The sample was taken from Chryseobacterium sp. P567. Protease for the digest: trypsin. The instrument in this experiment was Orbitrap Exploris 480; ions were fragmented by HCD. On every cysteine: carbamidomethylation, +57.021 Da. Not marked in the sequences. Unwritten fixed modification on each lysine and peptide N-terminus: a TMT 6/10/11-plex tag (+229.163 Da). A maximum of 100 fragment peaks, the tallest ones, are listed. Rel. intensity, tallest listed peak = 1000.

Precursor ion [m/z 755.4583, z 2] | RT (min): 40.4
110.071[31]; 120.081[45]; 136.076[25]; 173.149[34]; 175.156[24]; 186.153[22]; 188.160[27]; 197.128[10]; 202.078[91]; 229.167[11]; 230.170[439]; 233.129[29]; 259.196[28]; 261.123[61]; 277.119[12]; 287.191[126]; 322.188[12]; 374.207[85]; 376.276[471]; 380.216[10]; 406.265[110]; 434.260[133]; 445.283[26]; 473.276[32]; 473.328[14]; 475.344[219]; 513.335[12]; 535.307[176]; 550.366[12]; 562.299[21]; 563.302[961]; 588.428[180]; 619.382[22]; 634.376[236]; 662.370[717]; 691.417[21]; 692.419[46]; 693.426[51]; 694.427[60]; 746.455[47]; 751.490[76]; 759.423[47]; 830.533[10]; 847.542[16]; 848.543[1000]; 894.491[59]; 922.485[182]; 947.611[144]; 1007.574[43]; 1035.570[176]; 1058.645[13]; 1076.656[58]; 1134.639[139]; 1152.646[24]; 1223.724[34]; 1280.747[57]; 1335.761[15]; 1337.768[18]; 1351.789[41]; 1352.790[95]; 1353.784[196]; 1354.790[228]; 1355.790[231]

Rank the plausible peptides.
GFEVPYLVK
Posterior probability: 0.99

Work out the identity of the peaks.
[(376.276, "y(1)+"), (475.344, "y(2)+"), (588.428, "y(3)+"), (751.490, "y(4)+"), (848.543, "y(5)+"), (947.611, "y(6)+"), (1076.656, "y(7)+"), (1223.724, "y(8)+"), (287.191, "b(1)+"), (434.260, "b(2)+"), (563.302, "b(3)+"), (662.370, "b(4)+"), (759.423, "b(5)+"), (922.485, "b(6)+"), (1035.570, "b(7)+"), (1134.639, "b(8)+"), (1058.645, "y(7)-H2O+"), (259.196, "a(1)+"), (406.265, "a(2)+"), (535.307, "a(3)+"), (634.376, "a(4)+"), (894.491, "a(6)+"), (1007.574, "a(7)+"), (746.455, "precursor-H2O++"), (197.128, "internal-VP"), (233.129, "internal-PY-CO"), (261.123, "internal-PY"), (277.119, "internal-FE"), (374.207, "internal-PYL"), (473.276, "internal-VPYL"), (120.081, "immonium F"), (136.076, "immonium Y"), (230.170, "whole tag")]

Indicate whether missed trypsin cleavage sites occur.
Missed cleavages: none.

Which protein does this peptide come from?
S9 family peptidase (EU348_09810, A0A411DM74, Chryseobacterium indologenes), residues 629 to 637.

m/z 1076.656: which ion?
Peak m/z 1076.656 -> y(7)+: the last 7 residues (EVPYLVK), charge 1+.